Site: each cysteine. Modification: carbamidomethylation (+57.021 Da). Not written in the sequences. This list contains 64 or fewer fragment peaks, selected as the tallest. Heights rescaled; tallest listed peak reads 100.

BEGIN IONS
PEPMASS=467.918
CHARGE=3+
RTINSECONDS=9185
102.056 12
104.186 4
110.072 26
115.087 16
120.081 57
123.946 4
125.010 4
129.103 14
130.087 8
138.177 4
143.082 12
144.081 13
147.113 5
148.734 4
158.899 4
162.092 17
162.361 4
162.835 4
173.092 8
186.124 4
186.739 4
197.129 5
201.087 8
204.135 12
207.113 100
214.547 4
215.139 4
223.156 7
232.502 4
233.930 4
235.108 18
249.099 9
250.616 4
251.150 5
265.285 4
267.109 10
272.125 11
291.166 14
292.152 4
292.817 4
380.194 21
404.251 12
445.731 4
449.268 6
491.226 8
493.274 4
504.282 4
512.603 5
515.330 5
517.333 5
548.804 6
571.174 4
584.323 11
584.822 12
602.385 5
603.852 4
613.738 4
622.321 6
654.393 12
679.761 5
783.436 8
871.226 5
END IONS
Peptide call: SFAAELEHLLSGK (0.99)
Modifications: none | Molecular formula: C63H100N16O20 | Explained intensity: 73% | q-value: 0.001 | From protein: HECT-type E3 ubiquitin transferase (Bma-eel-1, A0A1P6CAY5) | Residues: 215-227 | Organism: Brugia malayi | Measured neutral mass: 1400.732 Da | Order taken from the database: S1-F2, A4-L6
Interpreted peaks:
y1 147.113
y2 204.135
y3 291.166
y4 404.251
y5 517.333
y6 654.393
y7 783.436
y10^2+ 548.804
y11^2+ 584.323
b2 235.108
y1-H2O 129.103
y1-NH3 130.087
y2-H2O 186.124
y9-H2O^2+ 504.282
a2 207.113
AA-CO internal 115.087
AA internal 143.082
AE-CO internal 173.092
AE internal 201.087
HL-CO internal 223.156
EH-H2O internal 249.099
HL internal 251.150
EH internal 267.109
AAE internal 272.125
LEH internal 380.194
LEHL internal 493.274
E immonium 102.056
H immonium 110.072
F immonium 120.081
y11^2+ M+1 584.822

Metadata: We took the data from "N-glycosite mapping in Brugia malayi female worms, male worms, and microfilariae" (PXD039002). Sample from Brugia malayi. Conditions of this sample: material: microfilariae; time: microfilariae; treatment: PNGase F deglycosylation in 18O water; extract: total tryptic peptides (no enrichment). Proteins were subjected to digestion with trypsin. Instrument used: Q Exactive. Fragmentation used: HCD.